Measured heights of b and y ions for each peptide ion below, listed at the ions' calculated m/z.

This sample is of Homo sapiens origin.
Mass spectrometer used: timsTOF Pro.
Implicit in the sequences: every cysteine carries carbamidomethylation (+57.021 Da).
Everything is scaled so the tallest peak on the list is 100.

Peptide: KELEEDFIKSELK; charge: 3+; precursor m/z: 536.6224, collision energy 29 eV
260.197	54	y2
371.229	50	b3
389.239	47	y3
432.763	58	y7²⁺
476.271	100	y4
500.271	12	b4
604.366	68	y5
610.314	42	b10²⁺
619.319	69	y10²⁺
629.314	25	b5
674.835	15	b11²⁺
675.861	54	y11²⁺
717.451	16	y6
731.377	43	b12²⁺
740.383	24	y12²⁺
744.341	74	b6
864.519	10	y7
891.409	11	b7
979.546	22	y8
1004.494	43	b8
1237.631	21	y10

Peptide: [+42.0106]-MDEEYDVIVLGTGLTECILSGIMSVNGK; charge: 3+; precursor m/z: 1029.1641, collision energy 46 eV
418.128	86	b3
503.273	100	y10²⁺
504.278	33	y5
547.170	92	b4
704.352	13	y13²⁺
710.234	48	b5
805.424	60	y8
825.261	75	b6
892.456	44	y9
918.963	52	y18²⁺
924.329	46	b7
1025.040	45	y20²⁺
1037.413	14	b8
1136.482	54	b9

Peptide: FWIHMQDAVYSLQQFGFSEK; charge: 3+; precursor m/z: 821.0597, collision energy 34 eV
276.155	37	y2
363.187	81	y3
510.256	57	y4
515.234	81	b8²⁺
567.277	100	y5
584.298	19	b4
689.816	63	b11²⁺
714.346	64	y6
715.338	96	b5
810.387	43	b13²⁺
842.404	45	y7
874.417	34	b14²⁺
970.463	30	y8
1029.461	76	b8
1083.547	31	y9
1128.530	19	b9
1170.579	46	y10